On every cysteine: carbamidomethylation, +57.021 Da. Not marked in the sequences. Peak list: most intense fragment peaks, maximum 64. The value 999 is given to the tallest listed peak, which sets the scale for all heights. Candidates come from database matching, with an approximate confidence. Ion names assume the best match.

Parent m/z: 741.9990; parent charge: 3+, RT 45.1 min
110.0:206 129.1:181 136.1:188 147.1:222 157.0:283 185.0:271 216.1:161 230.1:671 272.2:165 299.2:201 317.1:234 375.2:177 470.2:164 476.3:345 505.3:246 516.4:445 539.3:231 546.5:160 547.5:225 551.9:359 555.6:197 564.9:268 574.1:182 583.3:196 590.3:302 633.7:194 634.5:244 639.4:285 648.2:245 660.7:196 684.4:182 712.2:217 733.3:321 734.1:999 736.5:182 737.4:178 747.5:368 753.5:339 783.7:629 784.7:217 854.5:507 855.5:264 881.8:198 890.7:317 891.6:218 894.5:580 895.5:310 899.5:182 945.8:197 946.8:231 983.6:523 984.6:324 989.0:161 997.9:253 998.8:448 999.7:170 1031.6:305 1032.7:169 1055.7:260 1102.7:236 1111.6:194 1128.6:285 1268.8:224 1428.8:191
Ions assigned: 147.1 (y(1)), 375.2 (y(3)), 476.3 (y(4)), 639.4 (y(5)), 753.5 (y(6)), 854.5 (y(7)), 983.6 (y(8)), 1428.8 (y(12)), 783.7 (y(13)++), 890.7 (y(15)++), 997.9 (y(17)++), 1055.7 (y(18)++), 230.1 (b(2)), 317.1 (b(3)), 1128.6 (b(10)), 564.9 (b(10)++), 129.1 (y(1)-H2O), 945.8 (y(16)-H2O++), 989.0 (y(17)-H2O++), 299.2 (b(3)-H2O), 110.0 (immonium H), 136.1 (immonium Y), 855.5 (y(7) 13C), 984.6 (y(8) 13C)
Peptide call: NN[+0.9840]SQTIHCGDIETNYTVEK
Reliability: likely, 65%
Alternative assignments: N[+0.9840]NSQTIHCGDIETNYTVEK - unlikely, 35%
Taxon: Toxoplasma gondii
Neutral mass: 2222.975 Da

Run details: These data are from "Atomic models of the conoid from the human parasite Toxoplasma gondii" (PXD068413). Material from Toxoplasma gondii was analysed. Cryo-EM structures of the Toxoplasma gondii conoid complexes were determined and conoid proteins identified. Proteomics of isolated conoid preparations (gel-separated, pooled sections) supported protein identification; a single run is deposited. The peptides come from proteins digested with trypsin. Spectra from Orbitrap Eclipse. Low-resolution MS/MS; allow 0.5 m/z on fragment masses.